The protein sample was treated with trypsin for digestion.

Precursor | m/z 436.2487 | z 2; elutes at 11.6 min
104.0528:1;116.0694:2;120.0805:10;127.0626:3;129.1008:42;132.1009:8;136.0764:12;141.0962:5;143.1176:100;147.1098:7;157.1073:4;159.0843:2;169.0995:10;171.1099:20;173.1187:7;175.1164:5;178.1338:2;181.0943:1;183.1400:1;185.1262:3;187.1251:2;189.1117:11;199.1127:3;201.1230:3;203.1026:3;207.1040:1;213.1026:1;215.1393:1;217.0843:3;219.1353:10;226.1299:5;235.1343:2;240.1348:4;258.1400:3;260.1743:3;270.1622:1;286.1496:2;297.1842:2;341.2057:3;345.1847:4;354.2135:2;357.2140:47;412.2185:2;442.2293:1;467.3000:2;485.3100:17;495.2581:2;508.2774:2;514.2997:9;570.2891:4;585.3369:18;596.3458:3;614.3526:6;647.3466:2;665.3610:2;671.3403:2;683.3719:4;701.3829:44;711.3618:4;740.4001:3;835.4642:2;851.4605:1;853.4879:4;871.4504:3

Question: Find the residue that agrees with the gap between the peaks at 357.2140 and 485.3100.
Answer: The step is 128.0960; lysine (K) has residue mass 128.0950 and matches it.

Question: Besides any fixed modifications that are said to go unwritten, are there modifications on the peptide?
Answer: No, none.

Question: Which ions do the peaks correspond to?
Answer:
132.1009 → y1 +L
357.2140 → y4 +PAG
485.3100 → y5 +K
614.3526 → y6 +E
701.3829 → y7 +S
171.1099 → b2 +GL
258.1400 → b3 +S
683.3719 → b7
740.4001 → b8 +G
596.3458 → y6-H2O
240.1348 → b3-H2O
665.3610 → b7-H2O
143.1176 → a2
201.1230 → internal LS
354.2135 → internal KPAG
442.2293 → internal SEKP

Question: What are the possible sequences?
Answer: GLSEKPAGL
Certainty: 99%
Alternative assignments: -

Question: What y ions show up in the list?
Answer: y1, y4, y5, y6 and y7.

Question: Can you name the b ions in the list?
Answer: b2, b3, b7 and b8.